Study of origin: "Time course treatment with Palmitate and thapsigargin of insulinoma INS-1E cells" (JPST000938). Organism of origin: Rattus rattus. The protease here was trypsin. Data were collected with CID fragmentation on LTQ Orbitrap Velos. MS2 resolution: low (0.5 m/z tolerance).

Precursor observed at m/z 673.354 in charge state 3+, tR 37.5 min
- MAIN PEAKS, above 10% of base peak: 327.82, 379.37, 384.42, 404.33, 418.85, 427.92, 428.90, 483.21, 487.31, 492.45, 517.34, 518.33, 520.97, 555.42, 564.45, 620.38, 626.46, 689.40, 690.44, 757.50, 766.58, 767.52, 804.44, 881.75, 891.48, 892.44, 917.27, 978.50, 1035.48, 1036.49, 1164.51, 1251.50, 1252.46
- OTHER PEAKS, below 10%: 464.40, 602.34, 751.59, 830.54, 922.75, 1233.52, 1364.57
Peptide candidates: {"[iTRAQ8plex]-VIHLSEGSSDSDQAIR": "99%"}
Molecular formula: C77[13C]7H140N25[15N]O31
Bonds covered: 14 of 15
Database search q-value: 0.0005
Peak labels:
327.82: b(3)^2+
384.42: b(4)^2+
404.33: b(1)
427.92: b(5)^2+
487.31: y(4)
492.45: b(6)^2+
517.34: b(2)
520.97: b(7)^2+
555.42: b(8)-H2O^2+
564.45: b(8)^2+
602.34: y(5)
626.46: a(3) or y(12)^2+
689.40: y(6)
690.44: y(6) isotope
751.59: y(14)^2+
757.50: b(12)-H2O^2+
766.58: b(12)^2+
804.44: y(7)
830.54: b(13)^2+
891.48: y(8)
892.44: y(8) isotope
922.75: b(15)^2+
978.50: y(9)
1035.48: y(10)
1036.49: y(10) isotope
1164.51: y(11)
1233.52: y(12)-H2O
1251.50: y(12)
1252.46: y(12) isotope
1364.57: y(13)